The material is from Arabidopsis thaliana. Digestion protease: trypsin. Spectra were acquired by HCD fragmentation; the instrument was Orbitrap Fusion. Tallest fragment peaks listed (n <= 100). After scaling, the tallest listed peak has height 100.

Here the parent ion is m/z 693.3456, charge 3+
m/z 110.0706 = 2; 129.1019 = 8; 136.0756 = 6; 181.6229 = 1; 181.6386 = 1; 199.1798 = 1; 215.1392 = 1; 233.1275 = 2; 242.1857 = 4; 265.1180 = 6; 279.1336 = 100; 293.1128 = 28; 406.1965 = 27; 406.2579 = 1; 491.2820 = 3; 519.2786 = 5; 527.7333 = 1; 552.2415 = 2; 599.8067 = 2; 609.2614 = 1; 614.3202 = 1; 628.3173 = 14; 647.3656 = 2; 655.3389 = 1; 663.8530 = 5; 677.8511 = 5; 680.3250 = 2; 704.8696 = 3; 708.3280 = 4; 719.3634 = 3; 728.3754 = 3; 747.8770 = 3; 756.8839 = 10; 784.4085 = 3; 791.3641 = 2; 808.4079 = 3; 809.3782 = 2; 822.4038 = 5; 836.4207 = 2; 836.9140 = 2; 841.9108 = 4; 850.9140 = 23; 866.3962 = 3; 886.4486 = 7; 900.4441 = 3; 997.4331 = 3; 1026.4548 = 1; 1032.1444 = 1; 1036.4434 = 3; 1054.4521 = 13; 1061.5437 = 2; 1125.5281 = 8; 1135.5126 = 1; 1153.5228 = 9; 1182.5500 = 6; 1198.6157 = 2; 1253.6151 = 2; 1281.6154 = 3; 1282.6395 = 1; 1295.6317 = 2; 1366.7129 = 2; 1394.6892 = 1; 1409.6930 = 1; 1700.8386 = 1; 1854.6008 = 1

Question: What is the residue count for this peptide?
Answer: Peptide length = 19 residues.

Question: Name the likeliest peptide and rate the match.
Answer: YELLKPTSEHGVTGMGVPY
Confidence: secure

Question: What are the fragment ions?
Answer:
y2 279.1336
b2 293.1128
b3 406.1965
b16^2+ 850.9140
b11^2+ 628.3173
b14^2+ 756.8839
a2 265.1180
imm. Y 136.0756
b4 519.2786
b12^2+ 677.8511
b15^2+ 822.4038
internal LK 242.1857
b16-18^2+ 841.9108
b13-18^2+ 719.3634
a4 491.2820
b14-18^2+ 747.8770
b17^2+ 900.4441
b13^2+ 728.3754
b10^2+ 599.8067
y16^2+ 836.9140
b9 1061.5437
b10 1198.6157
b5 647.3656
imm. H 110.0706
internal PTSEH 552.2415
internal PTSEHG 609.2614
b16 1700.8386

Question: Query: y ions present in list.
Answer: y2 and y16.

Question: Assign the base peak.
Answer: The ion at m/z 279.1336 is y2, corresponding to the last 2 residues (PY), charge 1+.